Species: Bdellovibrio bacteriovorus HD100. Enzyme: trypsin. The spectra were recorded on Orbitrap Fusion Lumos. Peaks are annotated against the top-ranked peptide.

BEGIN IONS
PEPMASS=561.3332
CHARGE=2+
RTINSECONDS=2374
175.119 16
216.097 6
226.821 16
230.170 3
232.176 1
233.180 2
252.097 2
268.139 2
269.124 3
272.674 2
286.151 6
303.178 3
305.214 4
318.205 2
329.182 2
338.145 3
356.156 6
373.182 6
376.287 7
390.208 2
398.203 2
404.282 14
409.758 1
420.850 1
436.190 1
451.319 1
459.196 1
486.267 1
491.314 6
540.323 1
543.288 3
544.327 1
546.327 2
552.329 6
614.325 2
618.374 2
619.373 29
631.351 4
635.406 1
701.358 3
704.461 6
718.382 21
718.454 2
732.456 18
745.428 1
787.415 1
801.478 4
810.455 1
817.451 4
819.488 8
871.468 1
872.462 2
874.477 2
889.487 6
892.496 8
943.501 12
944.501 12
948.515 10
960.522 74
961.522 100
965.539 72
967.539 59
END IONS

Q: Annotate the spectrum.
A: 175.119 y1 +R | 303.178 y2 +Q | 390.208 y3 +S | 631.351 y6 +AGL | 718.382 y7 +S | 404.282 b1 +[+304.2071]-V | 491.314 b2 +S | 619.373 b4 +AG | 732.456 b5 +L | 819.488 b6 +S | 286.151 y2-17 | 373.182 y3-17 | 486.267 y4-17 | 543.288 y5-17 | 614.325 y6-17 | 701.358 y7-17 | 801.478 b6-18 | 376.287 a1 | 704.461 a5 | 552.329 prec-18(2+) | 216.097 int(SAG) | 329.182 int(LSQ) | 305.214 intact tag

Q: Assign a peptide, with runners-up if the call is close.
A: [+304.2071]-VSAGLSQR
How sure: 0.99